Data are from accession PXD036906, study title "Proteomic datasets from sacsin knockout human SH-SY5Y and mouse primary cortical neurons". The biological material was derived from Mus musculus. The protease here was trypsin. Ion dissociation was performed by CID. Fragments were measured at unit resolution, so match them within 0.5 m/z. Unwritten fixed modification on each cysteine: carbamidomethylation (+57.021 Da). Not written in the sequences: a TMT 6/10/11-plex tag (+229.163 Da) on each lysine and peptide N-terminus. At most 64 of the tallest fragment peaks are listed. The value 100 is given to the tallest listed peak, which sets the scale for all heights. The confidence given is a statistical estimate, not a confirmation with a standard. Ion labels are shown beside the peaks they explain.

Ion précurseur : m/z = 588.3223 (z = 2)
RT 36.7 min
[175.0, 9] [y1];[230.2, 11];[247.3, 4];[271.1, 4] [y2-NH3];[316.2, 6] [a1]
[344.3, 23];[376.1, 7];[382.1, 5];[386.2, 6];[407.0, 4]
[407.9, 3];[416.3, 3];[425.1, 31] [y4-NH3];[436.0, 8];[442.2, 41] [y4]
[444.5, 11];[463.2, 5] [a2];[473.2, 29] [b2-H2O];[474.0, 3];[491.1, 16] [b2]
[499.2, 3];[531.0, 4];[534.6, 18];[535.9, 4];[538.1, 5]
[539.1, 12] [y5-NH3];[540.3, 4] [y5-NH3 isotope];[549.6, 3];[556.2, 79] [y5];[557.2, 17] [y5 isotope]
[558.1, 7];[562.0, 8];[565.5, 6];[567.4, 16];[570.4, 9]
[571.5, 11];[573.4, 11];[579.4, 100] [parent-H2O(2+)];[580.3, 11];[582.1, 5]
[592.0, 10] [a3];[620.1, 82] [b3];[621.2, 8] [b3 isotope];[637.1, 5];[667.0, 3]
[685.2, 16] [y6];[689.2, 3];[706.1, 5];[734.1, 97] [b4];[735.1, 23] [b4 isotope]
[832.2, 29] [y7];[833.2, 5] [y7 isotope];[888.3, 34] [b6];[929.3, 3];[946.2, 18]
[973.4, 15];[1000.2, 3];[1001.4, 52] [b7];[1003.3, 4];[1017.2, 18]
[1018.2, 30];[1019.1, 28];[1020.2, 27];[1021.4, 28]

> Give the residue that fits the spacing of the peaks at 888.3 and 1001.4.
The gap amounts to 113.1; the matching residue is leucine or isoleucine (L/I) at residue mass 113.1.

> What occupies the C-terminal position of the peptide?
The residue is arginine (R).

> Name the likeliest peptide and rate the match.
- NFENPGLR - confident

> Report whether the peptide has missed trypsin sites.
Count: 0.